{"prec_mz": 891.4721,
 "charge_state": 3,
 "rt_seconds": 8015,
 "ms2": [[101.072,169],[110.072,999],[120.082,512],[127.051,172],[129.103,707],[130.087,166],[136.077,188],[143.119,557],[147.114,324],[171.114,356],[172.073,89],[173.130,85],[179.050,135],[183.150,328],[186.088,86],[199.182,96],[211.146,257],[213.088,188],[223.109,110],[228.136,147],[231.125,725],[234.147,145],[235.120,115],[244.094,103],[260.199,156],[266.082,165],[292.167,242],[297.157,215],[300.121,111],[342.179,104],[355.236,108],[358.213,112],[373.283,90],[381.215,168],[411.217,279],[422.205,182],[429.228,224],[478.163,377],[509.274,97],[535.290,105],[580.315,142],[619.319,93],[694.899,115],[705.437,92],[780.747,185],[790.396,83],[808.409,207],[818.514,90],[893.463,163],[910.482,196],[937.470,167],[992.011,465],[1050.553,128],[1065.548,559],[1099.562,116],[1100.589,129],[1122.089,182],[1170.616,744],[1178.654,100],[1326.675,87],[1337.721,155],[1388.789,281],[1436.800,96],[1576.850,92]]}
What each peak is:
101.072: imm Q
110.072: imm H
120.082: imm F
129.103: y1-H2O
130.087: y1-NH3
136.077: imm Y
147.114: y1
260.199: y2
292.167: b2
373.283: y3
411.217: b3-H2O
429.228: b3
705.437: y6
818.514: y7
1065.548: y18-NH3++
1099.562: b9
1337.721: y11
1436.800: y12
Candidate peptides:
1) YKHPDFTPIHVNEFEIGQFLLK: 90%
Modified residues: none; Formula: C128H186N30O33; Intensity explained: 36%; Backbone bonds with an ion: 10 of 21; Protein: Small ribosomal subunit protein mS29 (CAALFM_C602370CA, A0A1D8PPW1); Residues: 323-344; Species: Candida albicans; Neutral mass: 2671.394 Da; Order taken from the database: Y1-K2, P4-I9, N12-E15, G17-F19

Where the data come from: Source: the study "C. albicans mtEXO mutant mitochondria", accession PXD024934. The sample is from Candida albicans. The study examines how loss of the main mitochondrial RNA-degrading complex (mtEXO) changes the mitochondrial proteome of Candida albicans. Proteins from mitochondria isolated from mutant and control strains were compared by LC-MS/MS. Experimental condition: material: isolated mitochondria; extract: FASP trypsin digest. Proteolysis was carried out with trypsin. The peptide ions were fragmented by HCD; the mass spectrometer was LTQ Orbitrap Elite.